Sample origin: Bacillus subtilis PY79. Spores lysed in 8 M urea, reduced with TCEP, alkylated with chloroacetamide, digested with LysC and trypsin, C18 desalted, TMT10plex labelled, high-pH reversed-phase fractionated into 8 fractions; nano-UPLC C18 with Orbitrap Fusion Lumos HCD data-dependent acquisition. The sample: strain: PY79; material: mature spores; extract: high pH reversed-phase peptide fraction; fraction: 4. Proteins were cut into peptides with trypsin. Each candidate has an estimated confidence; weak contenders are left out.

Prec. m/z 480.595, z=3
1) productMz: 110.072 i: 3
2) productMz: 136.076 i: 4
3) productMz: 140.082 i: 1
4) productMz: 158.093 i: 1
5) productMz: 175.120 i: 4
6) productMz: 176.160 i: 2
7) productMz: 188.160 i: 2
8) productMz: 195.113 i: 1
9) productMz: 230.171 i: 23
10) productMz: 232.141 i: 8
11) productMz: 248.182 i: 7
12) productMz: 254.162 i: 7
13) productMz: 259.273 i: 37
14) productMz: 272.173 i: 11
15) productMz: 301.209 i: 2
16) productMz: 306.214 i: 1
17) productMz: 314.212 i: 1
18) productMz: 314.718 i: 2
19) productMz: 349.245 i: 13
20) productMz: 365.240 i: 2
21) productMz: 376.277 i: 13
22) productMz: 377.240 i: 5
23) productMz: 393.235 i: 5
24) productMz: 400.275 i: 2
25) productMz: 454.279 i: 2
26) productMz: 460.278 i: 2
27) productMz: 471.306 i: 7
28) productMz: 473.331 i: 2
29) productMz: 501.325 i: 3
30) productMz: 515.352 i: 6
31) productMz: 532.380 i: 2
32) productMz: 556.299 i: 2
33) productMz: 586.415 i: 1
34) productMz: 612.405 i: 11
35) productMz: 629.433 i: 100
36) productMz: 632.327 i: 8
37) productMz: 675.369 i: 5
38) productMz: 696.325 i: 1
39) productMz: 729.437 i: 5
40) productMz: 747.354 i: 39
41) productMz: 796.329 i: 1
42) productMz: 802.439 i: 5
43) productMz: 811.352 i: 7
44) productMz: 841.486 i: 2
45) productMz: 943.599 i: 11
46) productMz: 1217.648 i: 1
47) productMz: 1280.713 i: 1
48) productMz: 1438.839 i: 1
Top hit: (+229.16)-FM(+15.99)GDDPRK(+229.16) - very high
Elemental formula: C57[13C]8H104N14[15N]2O18S | Intensity explained: 62% | Cleavages seen: 5 of 7 | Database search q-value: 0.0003 | Protein match: Succinate dehydrogenase flavoprotein subunit (sdhA, P08065) | Protein positions: 335-342 | Species: Bacillus subtilis | Neutral mass: 1438.763 Da | Residues the ladder does not order: M2-D4
Assignments: {"376.277": "y1", "532.380": "y2", "629.433": "y3", "377.240": "b1", "696.325": "b4", "811.352": "b5", "515.352": "y2-NH3", "612.405": "y3-NH3", "460.278": "b2-CH4SO", "632.327": "b4-CH4SO", "747.354": "b5-CH4SO", "349.245": "a1", "254.162": "internal PR", "230.171": "tag ion"}